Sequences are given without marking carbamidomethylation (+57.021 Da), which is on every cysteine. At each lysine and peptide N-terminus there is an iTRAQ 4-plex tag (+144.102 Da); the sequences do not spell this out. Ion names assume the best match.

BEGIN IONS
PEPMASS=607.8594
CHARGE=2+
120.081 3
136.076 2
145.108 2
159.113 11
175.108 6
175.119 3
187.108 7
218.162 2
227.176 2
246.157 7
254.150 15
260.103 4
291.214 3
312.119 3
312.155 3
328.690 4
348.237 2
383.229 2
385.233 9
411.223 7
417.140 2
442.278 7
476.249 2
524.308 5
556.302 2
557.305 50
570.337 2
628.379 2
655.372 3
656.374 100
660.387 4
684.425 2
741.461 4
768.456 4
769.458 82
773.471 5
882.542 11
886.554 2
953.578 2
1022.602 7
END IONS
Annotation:
| m/z | ion |
|---|---|
| 175.108 | y2 |
| 246.157 | b1 |
| 442.278 | b3 |
| 557.305 | b4 |
| 656.374 | b5 |
| 769.458 | b6 |
| 882.542 | b7 |
| 953.578 | b8 |
| 1022.602 | b9-18 |
| 218.162 | a1 |
| 628.379 | a5 |
| 741.461 | a6 |
| 159.113 | SV-28 internal |
| 187.108 | SV internal |
| 227.176 | IL internal |
| 312.155 | PVD internal |
| 411.223 | PVDV internal |
| 524.308 | PVDVI internal |
| 145.108 | tag ion |
Likeliest peptide: TPVDVILASVG
Conf.: 0.99
Mods: only the fixed ones | Chemical formula: C52[13C]3H95N12[15N]O17 | Matched intensity: 80% | Bond coverage: 8 of 10 | Protein: Coatomer subunit gamma-2 (Copg2, Q9QXK3) | Precursor neutral mass: 1213.704 Da | Residues whose order the peaks leave open: P2-V3, V10-G11

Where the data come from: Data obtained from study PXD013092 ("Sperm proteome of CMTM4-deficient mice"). Organism of origin: Mus musculus. Sample details: material: sperm; itraq mix: Cmtm4 knockout and wild type. The proteins were cleaved with trypsin. MS instrument: Q Exactive.